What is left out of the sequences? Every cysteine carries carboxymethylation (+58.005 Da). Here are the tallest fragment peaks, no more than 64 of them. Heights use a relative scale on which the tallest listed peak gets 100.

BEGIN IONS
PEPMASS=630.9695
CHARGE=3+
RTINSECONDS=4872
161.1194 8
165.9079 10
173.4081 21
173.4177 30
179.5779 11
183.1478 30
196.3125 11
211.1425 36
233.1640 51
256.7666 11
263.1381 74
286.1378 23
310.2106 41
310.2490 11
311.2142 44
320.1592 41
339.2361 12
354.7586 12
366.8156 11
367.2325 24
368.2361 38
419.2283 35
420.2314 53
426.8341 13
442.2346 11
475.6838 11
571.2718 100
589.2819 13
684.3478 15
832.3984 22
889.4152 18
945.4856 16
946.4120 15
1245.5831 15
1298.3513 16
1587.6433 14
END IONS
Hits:
1. LFTFHADICTLPD[-18.0106]TEK (confidence 20%)
2. LFTFHADICTLPDTE[-18.0106]K (confidence 10%)
3. LFTFHADICTLPDT[-18.0106]EK (confidence 10%)
The peaks do not settle the modification site.
Observed mass: 1889.887 Da
Peak annotations (top candidate):
233.1640 a2
286.1378 y5++
571.2718 y5
684.3478 y6
832.3984 b7
889.4152 y15++
945.4856 b8
946.4120 y8
1245.5831 y11

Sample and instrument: In terms of species, the sample is from Homo sapiens. Sample conditions: strain: adipose-derived mesenchymal stromal cells; material: conditioned medium; treatment: none (resting); extract: proteins retained on 3 kDa filter. The digestion used trypsin. Acquired on Orbitrap Fusion.